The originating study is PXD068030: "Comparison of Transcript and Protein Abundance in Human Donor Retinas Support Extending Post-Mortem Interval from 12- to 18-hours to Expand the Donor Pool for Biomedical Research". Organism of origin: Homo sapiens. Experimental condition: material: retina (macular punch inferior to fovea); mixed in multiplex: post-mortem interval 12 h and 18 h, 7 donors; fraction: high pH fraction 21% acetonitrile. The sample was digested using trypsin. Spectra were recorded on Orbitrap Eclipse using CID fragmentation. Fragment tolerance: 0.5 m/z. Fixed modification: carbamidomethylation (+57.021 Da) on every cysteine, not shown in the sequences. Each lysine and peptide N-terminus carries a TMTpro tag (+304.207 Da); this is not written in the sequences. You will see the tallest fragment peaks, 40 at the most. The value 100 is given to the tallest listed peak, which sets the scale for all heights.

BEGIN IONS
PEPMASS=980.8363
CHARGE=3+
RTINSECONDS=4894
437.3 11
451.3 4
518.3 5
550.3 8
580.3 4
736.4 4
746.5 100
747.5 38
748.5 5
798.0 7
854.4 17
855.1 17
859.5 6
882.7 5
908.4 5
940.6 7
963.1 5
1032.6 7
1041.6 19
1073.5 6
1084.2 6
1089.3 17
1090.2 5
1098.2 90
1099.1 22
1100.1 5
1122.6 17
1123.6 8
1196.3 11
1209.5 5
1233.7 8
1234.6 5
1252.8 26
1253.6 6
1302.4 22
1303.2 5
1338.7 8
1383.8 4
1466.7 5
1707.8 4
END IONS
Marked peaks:
y3	437.3
y4	550.3
y6	746.5
y7	859.5
y11	1233.7
b3	518.3
b5	736.4
b7	908.4
b9	1122.6
b10	1209.5
b11	1338.7
b12	1466.7
b13++	798.0
b14	1707.8
b14++	854.4
b16++	940.6
b18++	1041.6
b19++	1098.2
b21++	1196.3
b22++	1252.8
b23++	1302.4
b24++	1383.8
b18-H2O++	1032.6
b19-H2O++	1089.3
y6 M+1	747.5
b9 M+1	1123.6
y11 M+1	1234.6
Candidates, best first: {"AAASMGDTLSEQQLGDSDIPVIVYR": "almost certain, 99%"}
Elemental formula: C120[13C]7H207N31[15N]2O44S | Error: -0.0 ppm | Matched intensity: 83% | Bonds covered: 16 of 24 | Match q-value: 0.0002 | Protein's organism: Homo sapiens | Precursor neutral mass: 2939.487 Da